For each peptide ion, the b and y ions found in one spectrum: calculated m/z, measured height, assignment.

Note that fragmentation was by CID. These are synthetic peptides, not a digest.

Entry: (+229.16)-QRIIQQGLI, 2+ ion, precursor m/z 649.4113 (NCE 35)
• 358.229, 2.00 <b1>
• 430.266, 1.00 <y4>
• 434.782, 5.00 <b5²⁺>
• 498.811, 13.00 <b6²⁺>
• 514.330, 3.00 <b2>
• 527.322, 81.01 <b7²⁺>
• 558.325, 1.00 <y5>
• 583.864, 100.00 <b8²⁺>
• 627.414, 18.01 <b3>
• 740.498, 8.00 <b4>
• 868.557, 8.00 <b5>
• 940.594, 3.00 <y8>
• 996.615, 3.00 <b6>
• 1053.637, 7.00 <b7>
• 1166.721, 2.00 <b8>

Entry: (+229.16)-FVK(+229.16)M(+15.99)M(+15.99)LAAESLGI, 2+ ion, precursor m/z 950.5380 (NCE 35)
• 377.239, 6.00 <b1>
• 389.239, 1.00 <y4>
• 476.307, 5.00 <b2>
• 518.282, 2.00 <y5>
• 589.319, 11.00 <y6>
• 620.864, 4.00 <b6²⁺>
• 656.382, 18.01 <b7²⁺>
• 660.356, 7.00 <y7>
• 691.901, 15.00 <b8²⁺>
• 712.888, 3.00 <y11²⁺>
• 756.422, 37.01 <b9²⁺>
• 762.422, 12.00 <y12²⁺>
• 773.440, 3.00 <y8>
• 799.938, 66.99 <b10²⁺>
• 833.565, 13.00 <b3>
• 856.480, 62.01 <b11²⁺>
• 884.991, 100.00 <b12²⁺>
• 920.476, 18.01 <y9>
• 980.600, 2.00 <b4>
• 1127.636, 2.00 <b5>
• 1240.720, 3.00 <b6>
• 1311.757, 6.00 <b7>
• 1382.794, 4.00 <b8>
• 1424.769, 3.00 <y11>
• 1511.837, 2.00 <b9>
• 1523.837, 6.00 <y12>

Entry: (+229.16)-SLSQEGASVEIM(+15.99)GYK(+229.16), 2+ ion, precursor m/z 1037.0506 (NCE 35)
• 317.202, 12.85 <b1>
• 376.276, 39.99 <y1>
• 430.286, 20.00 <b2>
• 517.318, 24.28 <b3>
• 539.339, 12.85 <y2>
• 596.361, 61.43 <y3>
• 621.834, 4.28 <y9²⁺>
• 645.377, 39.99 <b4>
• 650.344, 2.86 <y10²⁺>
• 743.396, 31.42 <y4>
• 774.419, 100.00 <b5>
• 822.411, 1.43 <y13²⁺>
• 831.441, 30.00 <b6>
• 856.480, 42.85 <y5>
• 902.478, 78.56 <b7>
• 985.523, 48.56 <y6>
• 989.510, 45.70 <b8>
• 1084.591, 18.57 <y7>
• 1088.578, 42.85 <b9>
• 1171.623, 39.99 <y8>
• 1217.621, 95.70 <b10>
• 1242.660, 12.85 <y9>
• 1299.682, 64.31 <y10>
• 1330.705, 65.72 <b11>
• 1428.724, 21.42 <y11>
• 1477.741, 21.42 <b12>
• 1534.762, 5.71 <b13>
• 1556.783, 10.00 <y12>
• 1643.815, 17.14 <y13>
• 1697.825, 24.28 <b14>
• 1756.899, 8.57 <y14>

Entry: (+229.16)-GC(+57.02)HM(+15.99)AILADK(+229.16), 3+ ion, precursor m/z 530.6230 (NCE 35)
• 292.644, 4.00 <b3²⁺>
• 338.216, 1.00 <y4²⁺>
• 366.162, 27.00 <b4²⁺>
• 376.276, 17.00 <y1>
• 394.758, 1.00 <y5²⁺>
• 401.681, 73.00 <b5²⁺>
• 430.276, 1.00 <y6²⁺>
• 447.222, 2.00 <b2>
• 458.223, 100.00 <b6²⁺>
• 491.303, 30.00 <y2>
• 503.794, 5.00 <y7²⁺>
• 514.765, 39.99 <b7²⁺>
• 550.283, 24.00 <b8²⁺>
• 562.340, 47.00 <y3>
• 572.323, 2.00 <y8²⁺>
• 584.281, 8.00 <b3>
• 607.797, 7.00 <b9²⁺>
• 652.339, 1.00 <y9²⁺>
• 675.424, 52.98 <y4>
• 731.317, 2.00 <b4>
• 788.508, 9.00 <y5>
• 802.354, 1.00 <b5>
• 859.545, 6.00 <y6>

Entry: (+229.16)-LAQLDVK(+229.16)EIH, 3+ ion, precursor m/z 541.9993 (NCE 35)
• 156.077, 7.69 <y1>
• 269.161, 10.77 <y2>
• 343.254, 4.61 <b1>
• 378.234, 1.54 <y4²⁺>
• 398.203, 3.08 <y3>
• 414.291, 7.69 <b2>
• 427.768, 35.38 <y5²⁺>
• 485.282, 3.08 <y6²⁺>
• 542.350, 4.61 <b3>
• 613.897, 24.61 <b7²⁺>
• 655.434, 4.61 <b4>
• 678.419, 100.00 <b8²⁺>
• 734.961, 78.47 <b9²⁺>
• 755.461, 4.61 <y4>
• 770.461, 32.30 <b5>
• 869.529, 3.08 <b6>

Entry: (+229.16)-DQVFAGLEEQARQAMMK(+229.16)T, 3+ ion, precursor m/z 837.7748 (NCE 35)
• 345.197, 64.50 <b1>
• 473.256, 38.69 <b2>
• 477.323, 19.35 <y2>
• 547.804, 12.90 <y7²⁺>
• 572.324, 54.80 <b3>
• 583.323, 19.35 <y8²⁺>
• 608.364, 16.12 <y3>
• 647.352, 100.00 <y9²⁺>
• 711.873, 51.62 <y10²⁺>
• 719.393, 51.62 <b4>
• 739.404, 12.90 <y4>
• 776.395, 6.45 <y11²⁺>
• 787.412, 48.38 <b12²⁺>
• 790.430, 45.15 <b5>
• 810.442, 51.62 <y5>
• 847.451, 25.81 <b6>
• 861.447, 54.80 <y13²⁺>
• 886.960, 6.45 <b14²⁺>
• 896.966, 22.58 <y14²⁺>
• 938.500, 29.02 <y6>
• 960.535, 41.92 <b7>
• 970.500, 96.77 <y15²⁺>
• 1018.001, 22.58 <b16²⁺>
• 1020.034, 48.38 <y16²⁺>
• 1084.064, 38.69 <y17²⁺>
• 1089.578, 38.69 <b8>
• 1165.638, 3.23 <y8>
• 1218.620, 32.25 <b9>
• 1346.679, 6.45 <b10>
• 1417.716, 6.45 <b11>

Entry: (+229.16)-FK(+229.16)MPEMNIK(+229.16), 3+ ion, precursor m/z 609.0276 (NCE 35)
• 367.752, 31.67 <b2²⁺>
• 376.276, 38.33 <y1>
• 377.239, 15.00 <b1>
• 432.247, 3.33 <y5²⁺>
• 433.272, 46.66 <b3²⁺>
• 480.773, 5.00 <y6²⁺>
• 481.799, 3.33 <b4²⁺>
• 489.360, 21.67 <y2>
• 546.320, 100.00 <b5²⁺>
• 611.840, 3.33 <b6²⁺>
• 668.862, 60.01 <b7²⁺>
• 724.922, 15.00 <y8²⁺>
• 725.404, 35.01 <b8²⁺>
• 734.497, 50.00 <b2>
• 863.486, 5.00 <y5>
• 865.537, 11.66 <b3>
• 960.539, 35.01 <y6>
• 962.590, 5.00 <b4>
• 1091.632, 8.33 <b5>
• 1336.716, 1.67 <b7>

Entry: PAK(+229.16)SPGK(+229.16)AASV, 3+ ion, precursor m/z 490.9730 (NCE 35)
• 169.097, 9.09 <b2>
• 205.118, 7.28 <y2>
• 263.681, 38.19 <b3²⁺>
• 307.197, 56.39 <b4²⁺>
• 355.724, 12.73 <b5²⁺>
• 381.240, 3.64 <y6²⁺>
• 384.234, 10.91 <b6²⁺>
• 429.766, 100.00 <y7²⁺>
• 473.282, 83.66 <y8²⁺>
• 526.355, 60.04 <b3>
• 562.863, 30.93 <b7²⁺>
• 598.382, 16.37 <b8²⁺>
• 613.387, 69.09 <b4>
• 633.900, 18.18 <b9²⁺>
• 651.911, 61.86 <y9²⁺>
• 677.416, 7.28 <b10²⁺>
• 687.429, 40.01 <y10²⁺>
• 704.450, 5.46 <y5>
• 761.472, 12.73 <y6>
• 858.525, 58.21 <y7>
• 945.557, 7.28 <y8>

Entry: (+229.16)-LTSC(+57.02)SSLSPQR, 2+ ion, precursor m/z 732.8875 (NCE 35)
• 343.254, 29.79 <b1>
• 344.193, 4.25 <y6²⁺>
• 400.230, 24.46 <y3>
• 444.302, 20.21 <b2>
• 487.262, 26.59 <y4>
• 531.334, 10.64 <b3>
• 561.764, 2.13 <y10²⁺>
• 600.346, 18.09 <y5>
• 687.378, 36.18 <y6>
• 691.365, 13.83 <b4>
• 774.410, 22.34 <y7>
• 778.397, 14.89 <b5>
• 865.429, 27.66 <b6>
• 934.441, 28.74 <y8>
• 978.513, 44.68 <b7>
• 1021.473, 51.07 <y9>
• 1065.545, 100.00 <b8>
• 1122.521, 98.93 <y10>
• 1290.656, 31.91 <b10>

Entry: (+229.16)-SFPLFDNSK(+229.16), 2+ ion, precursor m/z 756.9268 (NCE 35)
• 317.202, 40.99 <b1>
• 376.276, 85.01 <y1>
• 420.227, 3.00 <y5²⁺>
• 463.308, 14.00 <y2>
• 464.271, 54.98 <b2>
• 476.769, 2.00 <y6²⁺>
• 561.323, 10.00 <b3>
• 577.351, 98.00 <y3>
• 598.829, 15.00 <y8²⁺>
• 674.407, 24.00 <b4>
• 692.378, 43.99 <y4>
• 821.476, 13.00 <b5>
• 839.446, 37.01 <y5>
• 936.503, 74.02 <b6>
• 952.530, 18.99 <y6>
• 1049.583, 100.00 <y7>
• 1050.546, 72.02 <b7>
• 1137.578, 34.01 <b8>
• 1196.651, 17.00 <y8>

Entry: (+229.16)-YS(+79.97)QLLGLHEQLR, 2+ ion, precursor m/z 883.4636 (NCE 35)
• 288.203, 2.00 <y2>
• 393.234, 16.00 <b1>
• 398.227, 3.00 <y6²⁺>
• 416.262, 13.00 <y3>
• 483.280, 1.00 <y8²⁺>
• 545.304, 13.00 <y4>
• 560.232, 3.00 <b2>
• 603.851, 1.00 <y10²⁺>
• 611.315, 2.00 <b8²⁺>
• 675.836, 5.00 <b9²⁺>
• 682.363, 32.01 <y5>
• 687.350, 2.00 <y11²⁺>
• 688.290, 4.00 <b3>
• 739.866, 4.00 <b10²⁺>
• 795.447, 18.99 <y6>
• 796.408, 15.00 <b11²⁺>
• 801.375, 25.00 <b4>
• 852.469, 100.00 <y7>
• 914.459, 30.00 <b5>
• 965.553, 33.01 <y8>
• 971.480, 7.00 <b6>
• 1078.637, 24.00 <y9>
• 1084.564, 17.00 <b7>
• 1206.695, 35.01 <y10>
• 1221.623, 7.00 <b8>
• 1350.666, 7.00 <b9>
• 1373.694, 4.00 <y11>
• 1478.724, 3.00 <b10>
• 1591.808, 7.00 <b11>